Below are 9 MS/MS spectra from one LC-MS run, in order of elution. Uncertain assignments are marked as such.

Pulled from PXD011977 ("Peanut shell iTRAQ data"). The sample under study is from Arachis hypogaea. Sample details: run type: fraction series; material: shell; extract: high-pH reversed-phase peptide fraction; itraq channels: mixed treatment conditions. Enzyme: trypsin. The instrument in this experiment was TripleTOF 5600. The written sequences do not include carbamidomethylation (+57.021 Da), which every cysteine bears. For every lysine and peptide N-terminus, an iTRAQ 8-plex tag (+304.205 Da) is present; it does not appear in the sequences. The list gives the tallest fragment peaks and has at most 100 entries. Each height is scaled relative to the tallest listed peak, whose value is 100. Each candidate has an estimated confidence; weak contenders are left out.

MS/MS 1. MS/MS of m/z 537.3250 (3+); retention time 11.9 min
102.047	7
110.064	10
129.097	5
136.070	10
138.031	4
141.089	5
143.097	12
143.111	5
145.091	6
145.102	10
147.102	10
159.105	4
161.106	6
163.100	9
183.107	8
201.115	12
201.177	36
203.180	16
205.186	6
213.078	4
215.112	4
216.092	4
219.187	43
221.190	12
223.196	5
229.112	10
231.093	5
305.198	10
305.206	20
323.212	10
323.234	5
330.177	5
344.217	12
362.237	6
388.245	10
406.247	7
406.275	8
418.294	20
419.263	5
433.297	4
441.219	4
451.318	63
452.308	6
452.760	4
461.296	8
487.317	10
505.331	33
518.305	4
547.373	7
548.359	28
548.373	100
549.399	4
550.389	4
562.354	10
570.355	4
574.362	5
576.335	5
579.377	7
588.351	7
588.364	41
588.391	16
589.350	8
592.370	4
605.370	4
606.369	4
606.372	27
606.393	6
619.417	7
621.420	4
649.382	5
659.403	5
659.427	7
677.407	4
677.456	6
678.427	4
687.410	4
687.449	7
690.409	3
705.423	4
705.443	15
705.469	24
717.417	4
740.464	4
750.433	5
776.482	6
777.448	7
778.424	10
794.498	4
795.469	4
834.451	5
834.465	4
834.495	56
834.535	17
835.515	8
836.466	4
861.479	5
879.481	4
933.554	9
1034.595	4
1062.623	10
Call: TVTVEVEPK (prob. 0.99)
Monoisotopic mass: 1608.9548 Da | Precursor error: -1.0 ppm | Bonds covered: 7 of 8 | Measured neutral mass: 1608.953 Da | Order not fixed by the main ion series: T1-V2
Peak annotations: 451.318 [y1 +K], 548.373 [y2 +P], 677.407 [y3 +E], 776.482 [y4 +V], 505.331 [b2 +TV], 606.372 [b3 +T], 705.443 [b4 +V], 834.495 [b5 +E], 933.554 [b6 +V], 659.403 [y3-H2O], 487.317 [b2-H2O], 588.364 [b3-H2O]

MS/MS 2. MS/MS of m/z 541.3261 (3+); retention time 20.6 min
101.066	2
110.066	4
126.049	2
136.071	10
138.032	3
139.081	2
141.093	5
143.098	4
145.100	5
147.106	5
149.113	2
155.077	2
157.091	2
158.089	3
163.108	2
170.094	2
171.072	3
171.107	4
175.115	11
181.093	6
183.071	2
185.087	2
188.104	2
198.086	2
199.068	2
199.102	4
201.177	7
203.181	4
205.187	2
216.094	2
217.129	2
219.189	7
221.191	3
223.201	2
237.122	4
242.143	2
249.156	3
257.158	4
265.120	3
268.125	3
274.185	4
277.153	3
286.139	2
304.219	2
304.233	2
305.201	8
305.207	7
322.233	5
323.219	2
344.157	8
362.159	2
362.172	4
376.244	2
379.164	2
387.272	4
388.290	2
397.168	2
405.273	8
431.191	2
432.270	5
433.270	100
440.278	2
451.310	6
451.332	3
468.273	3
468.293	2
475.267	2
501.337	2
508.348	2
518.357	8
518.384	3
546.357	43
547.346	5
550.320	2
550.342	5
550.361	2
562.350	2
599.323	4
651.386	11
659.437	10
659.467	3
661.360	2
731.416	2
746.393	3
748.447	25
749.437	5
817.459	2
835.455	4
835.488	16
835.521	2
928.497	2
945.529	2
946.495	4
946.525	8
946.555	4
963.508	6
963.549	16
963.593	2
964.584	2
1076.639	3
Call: QIIQSPTYIVR (prob. 0.99)
Monoisotopic mass: 1620.9506 Da | Precursor error: +3.6 ppm | Bonds covered: 9 of 10 | Measured neutral mass: 1620.956 Da | Order not fixed by the main ion series: V10-R11
Peak annotations: 274.185 [y2 +VR], 387.272 [y3 +I], 550.342 [y4 +Y], 651.386 [y5 +T], 748.447 [y6 +P], 835.455 [y7 +S], 963.508 [y8 +Q], 433.270 [b1 +Q], 546.357 [b2 +I], 659.437 [b3 +I], 257.158 [y2-NH3], 731.416 [y6-NH3], 817.459 [y7-H2O], 945.529 [y8-H2O], 946.495 [y8-NH3], 405.273 [a1], 518.357 [a2], 237.122 [TY-CO internal], 265.120 [TY internal], 277.153 [YI internal], 286.139 [SPT internal], 344.157 [PTY-H2O internal], 362.172 [PTY internal]

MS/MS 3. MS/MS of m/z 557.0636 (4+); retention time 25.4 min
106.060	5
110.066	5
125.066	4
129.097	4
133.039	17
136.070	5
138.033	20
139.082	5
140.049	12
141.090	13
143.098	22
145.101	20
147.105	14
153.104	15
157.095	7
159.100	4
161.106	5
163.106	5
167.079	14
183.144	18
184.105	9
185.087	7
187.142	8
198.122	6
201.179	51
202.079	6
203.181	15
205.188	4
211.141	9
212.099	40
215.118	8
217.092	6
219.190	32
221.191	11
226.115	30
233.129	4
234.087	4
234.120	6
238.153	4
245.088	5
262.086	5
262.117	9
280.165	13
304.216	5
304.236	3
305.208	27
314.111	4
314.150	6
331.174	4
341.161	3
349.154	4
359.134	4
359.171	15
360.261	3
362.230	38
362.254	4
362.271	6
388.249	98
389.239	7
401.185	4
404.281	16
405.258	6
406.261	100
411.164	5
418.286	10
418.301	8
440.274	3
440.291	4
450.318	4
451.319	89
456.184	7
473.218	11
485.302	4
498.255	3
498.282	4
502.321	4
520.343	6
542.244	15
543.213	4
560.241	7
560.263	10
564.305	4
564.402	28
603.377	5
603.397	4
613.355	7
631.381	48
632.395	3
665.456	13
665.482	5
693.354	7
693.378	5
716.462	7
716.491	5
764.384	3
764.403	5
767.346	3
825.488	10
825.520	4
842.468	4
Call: TPQPNFNSPLCTLK (prob. 0.99)
Monoisotopic mass: 2224.2135 Da | Precursor error: +5.3 ppm | Bonds covered: 7 of 13 | Measured neutral mass: 2224.225 Da | Order not fixed by the main ion series: P2-Q3, P4-N5, F6-L10
Peak annotations: 451.319 [y1 +K], 564.402 [y2 +L], 665.456 [y3 +T], 825.488 [y4 +C], 406.261 [b1 +T], 631.381 [b3 +PQ], 842.468 [b5 +PN], 485.302 [b2-H2O], 613.355 [b3-H2O], 603.377 [a3], 349.154 [FNS internal], 359.171 [PNF internal], 473.218 [PNFN internal]

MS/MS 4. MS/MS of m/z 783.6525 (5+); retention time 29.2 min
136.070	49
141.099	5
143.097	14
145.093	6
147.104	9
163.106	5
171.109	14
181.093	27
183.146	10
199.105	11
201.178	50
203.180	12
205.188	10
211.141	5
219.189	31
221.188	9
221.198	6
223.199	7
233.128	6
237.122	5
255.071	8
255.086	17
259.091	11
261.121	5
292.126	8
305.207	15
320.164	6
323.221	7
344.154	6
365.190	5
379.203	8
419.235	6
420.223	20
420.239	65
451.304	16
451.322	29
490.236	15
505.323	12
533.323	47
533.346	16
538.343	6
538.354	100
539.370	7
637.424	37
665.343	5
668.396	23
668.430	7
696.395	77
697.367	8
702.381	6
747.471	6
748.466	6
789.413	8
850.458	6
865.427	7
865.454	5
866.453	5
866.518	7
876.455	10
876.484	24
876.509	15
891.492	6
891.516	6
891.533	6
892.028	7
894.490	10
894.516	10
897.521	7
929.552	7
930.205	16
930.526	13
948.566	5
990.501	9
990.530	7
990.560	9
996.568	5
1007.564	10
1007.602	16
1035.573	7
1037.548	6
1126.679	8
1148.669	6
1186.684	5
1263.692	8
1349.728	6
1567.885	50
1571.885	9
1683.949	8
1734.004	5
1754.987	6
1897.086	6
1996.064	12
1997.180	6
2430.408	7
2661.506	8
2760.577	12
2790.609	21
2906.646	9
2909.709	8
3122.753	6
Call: DLYPTLPLPQRPADDKPYVPTYQVSK (prob. 0.90)
Monoisotopic mass: 3913.1758 Da | Precursor error: +12.9 ppm | Bonds covered: 10 of 25 | Organism: Arachis hypogaea | Measured neutral mass: 3913.226 Da | Order not fixed by the main ion series: P4-T5, P7-P17, Y18-V19, P20-Q23
Peak annotations: 451.322 [y1 +K], 538.354 [y2 +S], 637.424 [y3 +V], 420.239 [b1 +D], 533.323 [b2 +L], 696.395 [b3 +Y], 894.490 [b5 +PT], 1007.564 [b6 +L], 1263.692 [b17++], 930.205 [b19+++ +YV], 747.471 [y4-H2O], 876.484 [b5-H2O], 990.530 [b15-NH3++], 505.323 [a2], 668.396 [a3], 490.236 [PTYQ internal], 665.343 [PQRPAD internal]

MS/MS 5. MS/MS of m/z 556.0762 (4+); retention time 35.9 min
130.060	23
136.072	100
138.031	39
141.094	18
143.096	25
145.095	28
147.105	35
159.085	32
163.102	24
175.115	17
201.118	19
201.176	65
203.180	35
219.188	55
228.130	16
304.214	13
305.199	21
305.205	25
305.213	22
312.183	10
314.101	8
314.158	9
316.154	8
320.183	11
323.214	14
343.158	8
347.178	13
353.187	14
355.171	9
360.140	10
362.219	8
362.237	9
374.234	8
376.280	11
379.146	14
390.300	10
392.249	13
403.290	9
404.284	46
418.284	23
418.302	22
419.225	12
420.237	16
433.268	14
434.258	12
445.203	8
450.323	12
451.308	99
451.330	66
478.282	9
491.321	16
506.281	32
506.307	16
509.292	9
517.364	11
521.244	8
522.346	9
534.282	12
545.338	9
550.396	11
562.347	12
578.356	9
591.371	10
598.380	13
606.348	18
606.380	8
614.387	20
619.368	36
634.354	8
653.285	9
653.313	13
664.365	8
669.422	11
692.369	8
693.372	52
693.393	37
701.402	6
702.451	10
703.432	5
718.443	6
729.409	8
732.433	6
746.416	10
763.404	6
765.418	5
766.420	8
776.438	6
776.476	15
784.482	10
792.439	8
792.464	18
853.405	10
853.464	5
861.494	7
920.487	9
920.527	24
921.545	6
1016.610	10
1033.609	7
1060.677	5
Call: VSSDVQLQLYGLYK (prob. 0.90)
Monoisotopic mass: 2220.2615 Da | Precursor error: +6.4 ppm | Bonds covered: 8 of 13 | Measured neutral mass: 2220.276 Da | Order not fixed by the main ion series: L7-Y10, G11-L12, Y13-K14
Peak annotations: 614.387 [y2 +YK], 784.482 [y4 +GL], 404.284 [b1 +V], 491.321 [b2 +S], 578.356 [b3 +S], 693.372 [b4 +D], 792.439 [b5 +V], 920.487 [b6 +Q], 376.280 [a1], 305.213 [intact tag]

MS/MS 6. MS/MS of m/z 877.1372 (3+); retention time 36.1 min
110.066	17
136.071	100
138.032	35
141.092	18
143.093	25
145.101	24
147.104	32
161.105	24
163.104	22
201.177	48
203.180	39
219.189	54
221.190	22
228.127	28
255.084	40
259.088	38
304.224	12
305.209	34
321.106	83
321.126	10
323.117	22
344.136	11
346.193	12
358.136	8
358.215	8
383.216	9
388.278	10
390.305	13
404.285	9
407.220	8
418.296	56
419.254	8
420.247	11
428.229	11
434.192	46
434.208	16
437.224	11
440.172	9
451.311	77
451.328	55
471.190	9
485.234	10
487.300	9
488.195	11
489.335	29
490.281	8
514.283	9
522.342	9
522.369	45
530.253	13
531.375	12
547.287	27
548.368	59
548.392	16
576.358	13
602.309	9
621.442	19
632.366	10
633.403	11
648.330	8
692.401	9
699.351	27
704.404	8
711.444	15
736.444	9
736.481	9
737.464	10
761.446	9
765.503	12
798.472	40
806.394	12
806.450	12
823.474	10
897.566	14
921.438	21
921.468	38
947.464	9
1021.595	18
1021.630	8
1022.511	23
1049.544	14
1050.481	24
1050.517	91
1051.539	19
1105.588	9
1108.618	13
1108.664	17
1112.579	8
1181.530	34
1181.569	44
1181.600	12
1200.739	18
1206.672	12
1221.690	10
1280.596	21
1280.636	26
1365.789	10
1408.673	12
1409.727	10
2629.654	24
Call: IASDDDEMVQISGDLDVAK (prob. 0.99)
Monoisotopic mass: 2628.3414 Da | Precursor error: +18.4 ppm | Bonds covered: 12 of 18 | Measured neutral mass: 2628.390 Da | Order not fixed by the main ion series: G13-L15, D16-A18
Peak annotations: 451.311 [y1 +K], 736.444 [y4 +DVA], 1021.595 [y7 +GDL], 1108.618 [y8 +S], 1221.690 [y9 +I], 418.296 [b1 +I], 489.335 [b2 +A], 576.358 [b3 +S], 921.438 [b6 +DDD], 1050.481 [b7 +E], 1181.530 [b8 +M], 1280.596 [b9 +V], 1408.673 [b10 +Q], 390.305 [a1], 548.368 [a3]

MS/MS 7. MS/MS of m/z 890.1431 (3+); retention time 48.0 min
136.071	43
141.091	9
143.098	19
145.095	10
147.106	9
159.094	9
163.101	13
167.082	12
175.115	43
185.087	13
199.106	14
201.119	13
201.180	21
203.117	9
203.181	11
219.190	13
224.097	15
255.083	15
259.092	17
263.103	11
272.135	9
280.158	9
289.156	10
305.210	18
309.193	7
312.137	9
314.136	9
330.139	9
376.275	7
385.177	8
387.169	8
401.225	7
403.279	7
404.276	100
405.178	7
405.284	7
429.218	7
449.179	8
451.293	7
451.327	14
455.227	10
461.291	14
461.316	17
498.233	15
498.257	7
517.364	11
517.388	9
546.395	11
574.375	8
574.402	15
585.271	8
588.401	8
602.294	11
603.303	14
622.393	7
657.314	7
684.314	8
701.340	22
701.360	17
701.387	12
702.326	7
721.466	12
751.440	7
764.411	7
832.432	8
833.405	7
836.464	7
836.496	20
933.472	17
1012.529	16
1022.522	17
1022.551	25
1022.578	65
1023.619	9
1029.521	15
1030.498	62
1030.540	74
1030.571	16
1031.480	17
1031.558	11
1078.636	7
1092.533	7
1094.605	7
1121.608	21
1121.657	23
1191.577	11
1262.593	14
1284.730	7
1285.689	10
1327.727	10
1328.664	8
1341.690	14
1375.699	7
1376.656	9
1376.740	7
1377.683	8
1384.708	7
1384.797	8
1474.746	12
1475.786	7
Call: VGIFDADVYGPSLPTMVSPENR (prob. 0.90)
Monoisotopic mass: 2667.3521 Da | Precursor error: +20.7 ppm | Bonds covered: 10 of 21 | Measured neutral mass: 2667.407 Da | Order not fixed by the main ion series: G2-F4, A6-D7, P11-L13, P14-M16, S18-R22
Peak annotations: 602.294 [y5], 701.360 [y6 +V], 1030.498 [y9 +PTM], 1384.708 [y13], 404.276 [b1 +V], 721.466 [b4 +GIF], 836.496 [b5 +D], 1022.551 [b7 +AD], 1121.608 [b8 +V], 1341.690 [b10 +YG], 272.135 [y2-NH3], 498.233 [y4-NH3], 585.271 [y5-NH3], 546.395 [a3], 314.136 [SPE internal], 405.178 [YGPS internal], 429.218 [PTMV internal]

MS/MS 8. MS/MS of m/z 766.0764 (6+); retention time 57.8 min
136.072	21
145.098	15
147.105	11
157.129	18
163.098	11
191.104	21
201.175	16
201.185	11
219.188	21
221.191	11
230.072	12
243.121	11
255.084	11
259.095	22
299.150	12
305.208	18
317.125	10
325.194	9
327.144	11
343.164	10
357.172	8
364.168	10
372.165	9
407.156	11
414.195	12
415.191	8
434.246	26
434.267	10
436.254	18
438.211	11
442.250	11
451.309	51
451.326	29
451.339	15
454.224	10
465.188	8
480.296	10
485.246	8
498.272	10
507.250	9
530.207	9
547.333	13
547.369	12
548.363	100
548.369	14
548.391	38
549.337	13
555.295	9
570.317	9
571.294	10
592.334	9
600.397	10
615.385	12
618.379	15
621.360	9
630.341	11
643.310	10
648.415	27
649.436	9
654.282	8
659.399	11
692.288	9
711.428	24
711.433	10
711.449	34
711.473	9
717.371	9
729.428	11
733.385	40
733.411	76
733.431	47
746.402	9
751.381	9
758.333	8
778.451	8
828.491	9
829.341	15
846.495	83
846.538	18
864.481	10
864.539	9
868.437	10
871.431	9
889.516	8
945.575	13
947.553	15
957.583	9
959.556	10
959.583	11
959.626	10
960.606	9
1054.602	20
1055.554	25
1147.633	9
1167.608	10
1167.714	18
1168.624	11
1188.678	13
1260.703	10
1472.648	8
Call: ELADLIGGDALALADLDNYHPEDGMILANTTSIGMQPK (prob. 0.60)
Measured neutral mass: 4590.415 Da
Peak annotations: 451.326 [y1 +K], 548.369 [y2 +P], 864.481 [y5 +GMQ], 1055.554 [y17++], 434.267 [b1 +E], 547.333 [b2 +L], 618.379 [b3 +A], 733.411 [b4 +D], 846.495 [b5 +L], 959.583 [b6 +I], 659.399 [y3-NH3], 1147.633 [y8-H2O], 828.491 [b5-H2O]

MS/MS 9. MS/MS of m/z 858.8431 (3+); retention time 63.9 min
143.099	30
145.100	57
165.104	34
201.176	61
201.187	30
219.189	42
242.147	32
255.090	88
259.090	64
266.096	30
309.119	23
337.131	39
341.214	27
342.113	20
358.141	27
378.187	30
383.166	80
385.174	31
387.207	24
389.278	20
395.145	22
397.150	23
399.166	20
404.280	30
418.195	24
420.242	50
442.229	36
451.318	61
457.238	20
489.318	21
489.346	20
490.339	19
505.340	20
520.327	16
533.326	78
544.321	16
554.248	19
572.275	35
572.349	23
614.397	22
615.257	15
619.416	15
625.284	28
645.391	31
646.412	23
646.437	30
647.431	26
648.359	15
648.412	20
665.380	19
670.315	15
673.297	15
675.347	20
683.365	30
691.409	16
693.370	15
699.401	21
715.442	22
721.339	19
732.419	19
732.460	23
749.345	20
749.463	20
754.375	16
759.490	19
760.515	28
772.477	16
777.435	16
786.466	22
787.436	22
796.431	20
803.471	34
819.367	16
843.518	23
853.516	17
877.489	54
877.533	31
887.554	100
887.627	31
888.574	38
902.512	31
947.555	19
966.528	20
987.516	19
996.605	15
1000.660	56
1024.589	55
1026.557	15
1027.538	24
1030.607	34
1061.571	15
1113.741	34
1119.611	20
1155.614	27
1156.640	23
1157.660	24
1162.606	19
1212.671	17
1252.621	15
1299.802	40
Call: DLILQIIGEITM[+15.9949]AGATYK (prob. 0.99)
Monoisotopic mass: 2573.4600 Da | Precursor error: +18.4 ppm | Bonds covered: 14 of 17 | Organism: Arachis hypogaea | Measured neutral mass: 2573.507 Da | Order not fixed by the main ion series: G8-E9, M12-G14
Peak annotations: 451.318 [y1 +K], 614.397 [y2 +Y], 715.442 [y3 +T], 786.466 [y4 +A], 1061.571 [y7 +M[+15.9949]AG], 1162.606 [y8 +T], 420.242 [b1 +D], 533.326 [b2 +L], 646.412 [b3 +I], 759.490 [b4 +L], 887.554 [b5 +Q], 1000.660 [b6 +I], 1113.741 [b7 +I], 1299.802 [b9 +GE], 505.340 [a2]